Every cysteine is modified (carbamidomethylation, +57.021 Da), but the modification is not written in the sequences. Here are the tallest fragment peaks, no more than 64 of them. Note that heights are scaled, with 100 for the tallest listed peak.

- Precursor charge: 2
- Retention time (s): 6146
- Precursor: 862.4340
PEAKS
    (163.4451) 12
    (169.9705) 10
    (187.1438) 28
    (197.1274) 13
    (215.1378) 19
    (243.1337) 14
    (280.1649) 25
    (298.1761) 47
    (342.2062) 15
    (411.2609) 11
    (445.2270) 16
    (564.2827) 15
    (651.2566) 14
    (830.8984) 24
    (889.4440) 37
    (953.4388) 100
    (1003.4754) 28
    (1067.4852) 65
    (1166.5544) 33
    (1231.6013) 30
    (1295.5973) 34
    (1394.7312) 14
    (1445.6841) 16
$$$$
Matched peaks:
187.1438 a2
197.1274 b2-H2O
215.1378 b2
243.1337 internal IE
298.1761 b3-H2O
342.2062 internal IEV
411.2609 b4-H2O
445.2270 internal TTIE
564.2827 y5
889.4440 y8-CH4SO
953.4388 y8
1067.4852 y9
1166.5544 y10
1231.6013 y11-CH4SO
1295.5973 y11
Best match: LTTIEVNPEYAQM[Oxidation]AK 99%
Modifications: oxidation on M13 | Formula: C75H122N18O26S | Calculated mass: 1722.8498 Da | Mass error: +2.1 ppm | Backbone bonds with an ion: 6 of 14 | Observed mass: 1722.853 Da | Residues the ladder does not order: L1-T2, T3-I4, P8-Y10, A11-K15

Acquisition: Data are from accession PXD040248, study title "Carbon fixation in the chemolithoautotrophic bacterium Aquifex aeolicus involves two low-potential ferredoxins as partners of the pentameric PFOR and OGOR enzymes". Biological source: Aquifex aeolicus. Cells lysed, total soluble and membrane proteins solubilised in 5% SDS, trypsin digested on S-Trap micro columns; nano-LC C18 (EASY-spray) on Q Exactive Plus, top-10 data-dependent acquisition, Proteome Discoverer/Sequest search. Conditions of this sample: strain: VF5; material: cells; medium: SME mineral medium with thiosulfate under H2/CO2; time: late exponential phase; extract: total protein extract (5% SDS), S-Trap digestion. The digestion used trypsin. The spectra were recorded with HCD fragmentation.